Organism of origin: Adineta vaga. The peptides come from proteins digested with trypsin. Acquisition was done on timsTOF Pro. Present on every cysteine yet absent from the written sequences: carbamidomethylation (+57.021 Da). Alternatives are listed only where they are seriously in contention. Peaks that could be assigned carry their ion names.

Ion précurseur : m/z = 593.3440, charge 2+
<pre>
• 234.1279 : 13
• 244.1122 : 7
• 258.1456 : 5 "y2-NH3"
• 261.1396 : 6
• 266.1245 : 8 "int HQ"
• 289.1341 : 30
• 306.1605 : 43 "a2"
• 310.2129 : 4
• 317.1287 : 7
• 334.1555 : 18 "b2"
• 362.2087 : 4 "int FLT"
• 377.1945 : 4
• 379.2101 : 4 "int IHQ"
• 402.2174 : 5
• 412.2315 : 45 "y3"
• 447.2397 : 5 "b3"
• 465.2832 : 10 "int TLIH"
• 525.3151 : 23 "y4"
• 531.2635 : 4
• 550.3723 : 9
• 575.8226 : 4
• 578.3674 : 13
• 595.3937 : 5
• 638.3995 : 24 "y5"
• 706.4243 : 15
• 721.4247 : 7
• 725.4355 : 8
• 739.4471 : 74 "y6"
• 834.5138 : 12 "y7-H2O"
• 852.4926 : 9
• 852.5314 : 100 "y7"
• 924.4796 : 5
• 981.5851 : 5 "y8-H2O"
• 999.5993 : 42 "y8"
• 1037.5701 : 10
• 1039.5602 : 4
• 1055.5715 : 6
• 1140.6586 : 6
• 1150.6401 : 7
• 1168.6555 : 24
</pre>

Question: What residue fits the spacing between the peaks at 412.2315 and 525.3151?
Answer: Difference 113.0836, in line with leucine or isoleucine (L/I) (residue mass 113.0841).

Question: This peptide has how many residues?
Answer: 9 amino acid residues.

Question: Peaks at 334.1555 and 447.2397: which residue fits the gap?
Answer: The spacing comes out at 113.0842. That corresponds to leucine or isoleucine (L/I), residue mass 113.0841.

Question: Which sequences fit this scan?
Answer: WFLTLIHQK - very strong, 99%

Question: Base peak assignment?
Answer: It is y7 at m/z 852.5314: the last 7 residues (LTLIHQK), charge 1+.